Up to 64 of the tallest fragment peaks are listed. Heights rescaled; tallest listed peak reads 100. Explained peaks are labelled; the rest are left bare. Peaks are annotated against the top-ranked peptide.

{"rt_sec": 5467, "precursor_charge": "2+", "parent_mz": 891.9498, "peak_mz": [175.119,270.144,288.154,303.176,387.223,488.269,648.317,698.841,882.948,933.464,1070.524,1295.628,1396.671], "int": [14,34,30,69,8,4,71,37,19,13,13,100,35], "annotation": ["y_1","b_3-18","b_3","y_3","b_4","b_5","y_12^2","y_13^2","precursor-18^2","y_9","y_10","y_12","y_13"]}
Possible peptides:
1) SSLVTPQHAEELSTGAR - good
Monoisotopic mass: 1781.8908 Da | Protein's organism: Pseudomonas putida | Precursor neutral mass: 1781.885 Da | Stretches of unproven order: S1-L3, P6-Q7, A9-T14, G15-A16

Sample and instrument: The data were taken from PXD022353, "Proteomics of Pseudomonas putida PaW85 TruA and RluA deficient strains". The sample is from Pseudomonas putida KT2440. The protein sample was treated with trypsin for digestion. Spectra were acquired on LTQ Orbitrap XL.